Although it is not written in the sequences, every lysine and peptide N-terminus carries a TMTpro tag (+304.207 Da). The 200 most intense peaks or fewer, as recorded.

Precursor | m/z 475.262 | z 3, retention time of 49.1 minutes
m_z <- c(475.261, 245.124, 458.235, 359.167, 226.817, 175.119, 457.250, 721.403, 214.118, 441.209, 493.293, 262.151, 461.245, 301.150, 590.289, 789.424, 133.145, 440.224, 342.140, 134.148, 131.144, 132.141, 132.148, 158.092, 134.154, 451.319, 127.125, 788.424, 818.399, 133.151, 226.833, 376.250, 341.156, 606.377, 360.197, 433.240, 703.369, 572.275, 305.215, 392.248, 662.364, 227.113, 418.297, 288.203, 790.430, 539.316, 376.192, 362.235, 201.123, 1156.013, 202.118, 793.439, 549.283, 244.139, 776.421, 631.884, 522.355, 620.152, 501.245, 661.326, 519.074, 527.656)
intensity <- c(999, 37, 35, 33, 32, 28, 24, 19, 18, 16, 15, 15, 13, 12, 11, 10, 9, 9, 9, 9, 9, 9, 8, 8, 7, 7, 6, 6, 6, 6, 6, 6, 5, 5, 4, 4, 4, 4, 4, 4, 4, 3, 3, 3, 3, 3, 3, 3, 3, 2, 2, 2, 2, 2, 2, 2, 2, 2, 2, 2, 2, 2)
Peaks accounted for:
ion	m/z
y1 +R	175.119
y3 +GQ	360.197
y4 +T	461.245
y5 +E	590.289
y6 +L	703.369
y7 +D	818.399
b1 +S	392.248
b2 +T	493.293
b3 +L	606.377
b4 +D	721.403
y1-NH3	158.092
y5-H2O	572.275
parent³⁺	475.261
whole tag	305.215
tag reporter	127.125
tag reporter	131.144
tag reporter	132.141
tag reporter	132.148
tag reporter	133.145
tag reporter	133.151
tag reporter	134.148
tag reporter	134.154
Possible peptides: {"STLDLETGQR": "almost certain"}
Mods: only the fixed ones
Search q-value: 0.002
Organism: Bdellovibrio bacteriovorus
Precursor neutral mass: 1422.764 Da
Order not shown by the fragments: G8-Q9

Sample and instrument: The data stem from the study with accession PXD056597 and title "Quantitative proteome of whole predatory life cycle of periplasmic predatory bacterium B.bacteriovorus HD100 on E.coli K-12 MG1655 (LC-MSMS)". The sample was obtained from Bdellovibrio bacteriovorus HD100. Conditions of this sample: strain: HD100 and K-12 MG1655; material: cell pellet; genotype: wild type; medium: Ca/HEPES buffer. The digesting enzyme was trypsin. MS/MS acquired on Orbitrap Fusion Lumos.